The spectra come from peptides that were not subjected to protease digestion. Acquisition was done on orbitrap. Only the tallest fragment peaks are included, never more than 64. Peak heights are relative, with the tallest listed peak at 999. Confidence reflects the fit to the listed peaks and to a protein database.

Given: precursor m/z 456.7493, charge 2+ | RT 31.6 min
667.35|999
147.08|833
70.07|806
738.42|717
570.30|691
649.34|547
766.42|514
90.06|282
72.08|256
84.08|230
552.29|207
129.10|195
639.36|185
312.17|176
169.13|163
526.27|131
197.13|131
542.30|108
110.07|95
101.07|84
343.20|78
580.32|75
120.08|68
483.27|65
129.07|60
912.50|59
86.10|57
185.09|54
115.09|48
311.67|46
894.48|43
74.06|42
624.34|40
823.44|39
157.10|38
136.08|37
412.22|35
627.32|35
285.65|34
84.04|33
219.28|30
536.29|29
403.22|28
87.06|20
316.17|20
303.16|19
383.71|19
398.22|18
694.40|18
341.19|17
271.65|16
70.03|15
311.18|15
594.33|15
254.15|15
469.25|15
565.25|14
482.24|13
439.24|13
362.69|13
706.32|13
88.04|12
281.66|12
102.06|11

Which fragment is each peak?
mz,ion
90.06,y1
147.08,y2
343.20,y4
185.09,b2
341.19,b3
412.22,b4
469.25,b5
570.30,b6
285.65,b6++
667.35,b7
766.42,b8
383.71,b8++
823.44,b9
129.07,y2-H2O
552.29,b6-H2O
649.34,b7-H2O
403.22,b9-H2O++
157.10,a2
542.30,a6
639.36,a7
738.42,a8
169.13,int PV-CO
197.13,int PV
254.15,int PVG
483.27,int PRAGT
580.32,int PRAGTP
70.07,P immonium
72.08,V immonium
74.06,T immonium

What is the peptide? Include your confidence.
SPRAGTPVGA
Estimated probability: 99%

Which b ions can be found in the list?
b2, b3, b4, b5, b6, b7, b8 and b9.

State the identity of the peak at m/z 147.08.
Assignment for m/z 147.08: y2, i.e. the last 2 residues (GA), charge 1+.

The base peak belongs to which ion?
That peak, m/z 667.35, is b7: the first 7 residues (SPRAGTP), charge 1+.